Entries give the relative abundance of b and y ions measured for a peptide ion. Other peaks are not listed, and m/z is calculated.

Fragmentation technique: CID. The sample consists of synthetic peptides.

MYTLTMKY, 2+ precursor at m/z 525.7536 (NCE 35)
Ion at 756.396, int. 100 [y6+]
Ion at 295.111, int. 34 [b2+]
Ion at 869.426, int. 33 [b7+]
Ion at 182.081, int. 25 [y1+]
Ion at 542.264, int. 23 [y4+]
Ion at 435.217, int. 21 [b7++]
Ion at 655.348, int. 20 [y5+]
Ion at 741.331, int. 18 [b6+]
Ion at 919.459, int. 18 [y7+]
Ion at 396.159, int. 15 [b3+]
Ion at 310.176, int. 11 [y2+]
Ion at 441.217, int. 11 [y3+]
Ion at 509.243, int. 11 [b4+]
Ion at 610.291, int. 6 [b5+]
Ion at 378.702, int. 5 [y6++]
Ion at 460.233, int. 3 [y7++]
Ion at 328.178, int. 2 [y5++]

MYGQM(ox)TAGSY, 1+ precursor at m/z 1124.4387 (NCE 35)
Ion at 799.311, int. 100 [b7+]
Ion at 943.365, int. 98 [b9+]
Ion at 627.227, int. 68 [b5+]
Ion at 830.335, int. 45 [y8+]
Ion at 856.333, int. 41 [b8+]
Ion at 645.255, int. 39 [y6+]
Ion at 728.274, int. 27 [b6+]
Ion at 480.191, int. 14 [b4+]
Ion at 993.398, int. 14 [y9+]
Ion at 773.313, int. 11 [y7+]
Ion at 498.219, int. 9 [y5+]
Ion at 397.172, int. 5 [y4+]

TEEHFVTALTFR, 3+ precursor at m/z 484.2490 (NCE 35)
Ion at 423.235, int. 100 [y3+]
Ion at 536.319, int. 53 [y4+]
Ion at 610.825, int. 38 [y10++]
Ion at 458.214, int. 37 [b8++]
Ion at 708.404, int. 36 [y6+]
Ion at 607.356, int. 28 [y5+]
Ion at 354.706, int. 26 [y6++]
Ion at 372.172, int. 26 [b6++]
Ion at 743.336, int. 24 [b6+]
Ion at 322.187, int. 21 [y2+]
Ion at 514.756, int. 18 [b9++]
Ion at 915.421, int. 17 [b8+]
Ion at 268.663, int. 11 [y4++]
Ion at 565.280, int. 11 [b10++]
Ion at 844.384, int. 9 [b7+]
Ion at 231.098, int. 8 [b2+]
Ion at 304.182, int. 5 [y5++]
Ion at 497.199, int. 5 [b4+]
Ion at 644.267, int. 5 [b5+]
Ion at 675.346, int. 4 [y11++]
Ion at 212.121, int. 2 [y3++]
Ion at 807.472, int. 2 [y7+]
Ion at 1028.505, int. 2 [b9+]
Ion at 175.119, int. 1 [y1+]
Ion at 546.303, int. 1 [y9++]

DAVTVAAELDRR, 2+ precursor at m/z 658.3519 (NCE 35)
Ion at 600.838, int. 100 [y11++]
Ion at 331.220, int. 59 [y2+]
Ion at 628.330, int. 15 [b7+]
Ion at 1141.585, int. 11 [b11+]
Ion at 515.786, int. 9 [y9++]
Ion at 557.293, int. 9 [b6+]
Ion at 870.457, int. 9 [b9+]
Ion at 559.331, int. 8 [y4+]
Ion at 565.320, int. 7 [y10++]
Ion at 757.373, int. 7 [b8+]
Ion at 830.448, int. 7 [y7+]
Ion at 387.187, int. 6 [b4+]
Ion at 486.256, int. 6 [b5+]
Ion at 985.484, int. 6 [b10+]
Ion at 286.140, int. 5 [b3+]
Ion at 415.728, int. 4 [y7++]
Ion at 465.262, int. 4 [y8++]
Ion at 571.296, int. 3 [b11++]
Ion at 759.411, int. 3 [y6+]
Ion at 446.247, int. 2 [y3+]
Ion at 929.516, int. 2 [y8+]
Ion at 1030.564, int. 2 [y9+]
Ion at 380.209, int. 1 [y6++]
Ion at 688.374, int. 1 [y5+]

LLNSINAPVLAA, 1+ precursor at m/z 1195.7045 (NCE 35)
Ion at 1106.657, int. 100 [b11+]
Ion at 1035.620, int. 67 [b10+]
Ion at 726.414, int. 36 [b7+]
Ion at 922.536, int. 31 [b9+]
Ion at 470.297, int. 15 [y5+]
Ion at 655.377, int. 15 [y7+]
Ion at 541.334, int. 9 [y6+]
Ion at 969.536, int. 5 [y10+]
Ion at 768.461, int. 3 [y8+]
Ion at 855.493, int. 3 [y9+]
Ion at 823.467, int. 1 [b8+]

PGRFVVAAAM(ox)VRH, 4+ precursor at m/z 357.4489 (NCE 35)
Ion at 315.163, int. 100 [y5++]
Ion at 443.912, int. 85 [y12+++]
Ion at 386.200, int. 76 [y7++]
Ion at 279.644, int. 67 [y4++]
Ion at 435.734, int. 55 [y8++]
Ion at 328.698, int. 52 [b6++]
Ion at 424.905, int. 48 [y11+++]
Ion at 156.077, int. 33 [y1+]
Ion at 399.735, int. 33 [b8++]
Ion at 411.246, int. 33 [y3+]
Ion at 557.319, int. 27 [b5+]
Ion at 350.682, int. 21 [y6++]
Ion at 558.282, int. 21 [y4+]
Ion at 312.178, int. 18 [y2+]
Ion at 364.216, int. 15 [b7++]
Ion at 558.803, int. 12 [y10++]
Ion at 458.251, int. 9 [b4+]
Ion at 629.319, int. 9 [y5+]
Ion at 656.388, int. 9 [b6+]
Ion at 156.593, int. 6 [y2++]
Ion at 229.629, int. 6 [b4++]
Ion at 257.803, int. 6 [y7+++]
Ion at 311.183, int. 6 [b3+]
Ion at 700.356, int. 6 [y6+]
Ion at 508.771, int. 3 [b10++]
Ion at 727.425, int. 3 [b7+]

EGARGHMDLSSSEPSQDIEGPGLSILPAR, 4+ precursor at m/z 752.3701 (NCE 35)
Ion at 888.757, int. 100 [b26+++]
Ion at 656.409, int. 50 [y6+]
Ion at 456.293, int. 49 [y4+]
Ion at 679.294, int. 45 [b13++]
Ion at 784.357, int. 45 [b23+++]
Ion at 851.062, int. 36 [b25+++]
Ion at 1013.942, int. 35 [b19++]
Ion at 1042.453, int. 34 [b20++]
Ion at 343.209, int. 33 [y3+]
Ion at 813.368, int. 33 [b24+++]
Ion at 889.968, int. 31 [y17++]
Ion at 1119.490, int. 27 [b22++]
Ion at 892.879, int. 25 [b17++]
Ion at 569.377, int. 24 [y5+]
Ion at 462.287, int. 23 [y9++]
Ion at 695.304, int. 22 [b20+++]
Ion at 949.421, int. 17 [b18++]
Ion at 490.798, int. 15 [y10++]
Ion at 1276.090, int. 15 [b25++]
Ion at 633.283, int. 14 [b18+++]
Ion at 846.083, int. 14 [y24+++]
Ion at 923.567, int. 14 [y9+]
Ion at 676.297, int. 13 [b19+++]
Ion at 980.589, int. 13 [y10+]
Ion at 595.588, int. 12 [b17+++]
Ion at 940.803, int. 10 [y27+++]
Ion at 835.365, int. 9 [b16++]
Ion at 571.256, int. 8 [b11++]
Ion at 769.493, int. 8 [y7+]
Ion at 1109.631, int. 8 [y11+]
Ion at 1176.032, int. 7 [b23++]
Ion at 727.820, int. 6 [b14++]
Ion at 826.515, int. 6 [y8+]
Ion at 1219.548, int. 6 [b24++]
Ion at 555.319, int. 5 [y11++]
Ion at 727.655, int. 5 [b21+++]
Ion at 825.446, int. 5 [y16++]
Ion at 514.560, int. 4 [b15+++]
Ion at 733.404, int. 4 [y14++]
Ion at 739.330, int. 4 [b7+]
Ion at 771.336, int. 4 [b15++]
Ion at 921.108, int. 4 [b27+++]
Ion at 484.224, int. 3 [b9++]
Ion at 611.861, int. 3 [y12++]
Ion at 614.772, int. 3 [b12++]
Ion at 967.441, int. 3 [b9+]
Ion at 427.682, int. 2 [b8++]
Ion at 453.198, int. 2 [b13+++]
Ion at 527.740, int. 2 [b10++]
Ion at 557.246, int. 2 [b16+++]
Ion at 608.290, int. 2 [b6+]
Ion at 669.375, int. 2 [y13++]
Ion at 854.357, int. 2 [b8+]
Ion at 865.090, int. 2 [y25+++]
Ion at 917.124, int. 2 [y26+++]
Ion at 944.787, int. 2 [b28+++]
Ion at 977.000, int. 2 [y19++]
Ion at 933.484, int. 1 [y18++]
Ion at 1020.516, int. 1 [y20++]
Ion at 1357.580, int. 1 [b13+]

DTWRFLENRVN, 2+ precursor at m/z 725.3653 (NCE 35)
Ion at 667.852, int. 100 [y10++]
Ion at 948.457, int. 54 [b7+]
Ion at 502.273, int. 49 [y4+]
Ion at 659.339, int. 47 [b10++]
Ion at 891.468, int. 25 [y7+]
Ion at 609.804, int. 16 [b9++]
Ion at 819.415, int. 14 [b6+]
Ion at 559.262, int. 11 [b4+]
Ion at 631.316, int. 11 [y5+]
Ion at 744.400, int. 11 [y6+]
Ion at 617.328, int. 9 [y9++]
Ion at 706.331, int. 5 [b5+]
Ion at 1062.500, int. 5 [b8+]
Ion at 388.230, int. 4 [y3+]
Ion at 524.288, int. 4 [y8++]
Ion at 531.754, int. 2 [b8++]

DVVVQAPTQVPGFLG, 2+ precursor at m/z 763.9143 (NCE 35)
Ion at 1037.563, int. 100 [b10+]
Ion at 490.266, int. 84 [y5+]
Ion at 915.493, int. 72 [y9+]
Ion at 612.335, int. 52 [b6+]
Ion at 986.531, int. 35 [y10+]
Ion at 589.334, int. 23 [y6+]
Ion at 938.494, int. 21 [b9+]
Ion at 1114.589, int. 17 [y11+]
Ion at 314.171, int. 12 [b3+]
Ion at 413.239, int. 12 [b4+]
Ion at 541.298, int. 11 [b5+]
Ion at 1338.705, int. 11 [b13+]
Ion at 717.393, int. 9 [y7+]
Ion at 1213.658, int. 8 [y12+]
Ion at 709.388, int. 4 [b7+]
Ion at 810.436, int. 3 [b8+]
Ion at 1191.637, int. 2 [b12+]
Ion at 818.441, int. 1 [y8+]

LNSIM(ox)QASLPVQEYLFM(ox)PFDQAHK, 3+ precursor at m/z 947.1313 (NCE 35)
Ion at 1033.506, int. 100 [y17++]
Ion at 1206.572, int. 100 [y20++]
Ion at 933.448, int. 63 [y15++]
Ion at 1069.025, int. 57 [y18++]
Ion at 842.416, int. 56 [y7+]
Ion at 1133.054, int. 35 [y19++]
Ion at 1306.630, int. 27 [y22++]
Ion at 989.451, int. 26 [y8+]
Ion at 1136.519, int. 16 [y9+]
Ion at 974.498, int. 13 [b9+]
Ion at 1263.114, int. 12 [y21++]
Ion at 774.381, int. 10 [b7+]
Ion at 861.413, int. 8 [b8+]
Ion at 483.267, int. 7 [y4+]
Ion at 1249.603, int. 6 [y10+]
Ion at 568.763, int. 5 [y9++]
Ion at 703.344, int. 5 [b6+]
Ion at 1412.667, int. 5 [y11+]
Ion at 575.286, int. 4 [b5+]
Ion at 625.305, int. 4 [y10++]
Ion at 835.388, int. 4 [y13++]
Ion at 315.166, int. 3 [b3+]
Ion at 495.229, int. 3 [y8++]
Ion at 598.294, int. 3 [y5+]
Ion at 706.837, int. 3 [y11++]
Ion at 745.363, int. 3 [y6+]
Ion at 771.358, int. 3 [y12++]
Ion at 884.922, int. 3 [y14++]
Ion at 1347.141, int. 3 [b23++]
Ion at 1427.720, int. 3 [b13+]
Ion at 421.711, int. 2 [y7++]
Ion at 428.250, int. 2 [b4+]
Ion at 1071.550, int. 2 [b10+]
Ion at 1170.619, int. 2 [b11+]
Ion at 1298.677, int. 2 [b12+]
Ion at 355.209, int. 1 [y3+]
Ion at 1541.709, int. 1 [y12+]
Ion at 1865.889, int. 1 [y15+]

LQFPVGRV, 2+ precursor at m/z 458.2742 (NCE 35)
Ion at 674.398, int. 100 [y6+]
Ion at 527.330, int. 65 [y5+]
Ion at 242.150, int. 61 [b2+]
Ion at 389.218, int. 37 [b3+]
Ion at 337.703, int. 9 [y6++]
Ion at 399.735, int. 8 [b7++]
Ion at 401.732, int. 4 [y7++]
Ion at 331.209, int. 3 [y3+]
Ion at 430.277, int. 3 [y4+]
Ion at 585.340, int. 2 [b5+]

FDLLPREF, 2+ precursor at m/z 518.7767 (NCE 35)
Ion at 548.283, int. 100 [y4+]
Ion at 489.271, int. 44 [b4+]
Ion at 376.187, int. 29 [b3+]
Ion at 661.367, int. 20 [y5+]
Ion at 774.451, int. 18 [y6+]
Ion at 263.103, int. 12 [b2+]
Ion at 436.237, int. 7 [b7++]
Ion at 445.243, int. 4 [y7++]
Ion at 871.467, int. 4 [b7+]
Ion at 166.086, int. 3 [y1+]
Ion at 387.729, int. 2 [y6++]
Ion at 451.230, int. 2 [y3+]
Ion at 889.478, int. 2 [y7+]
Ion at 742.425, int. 1 [b6+]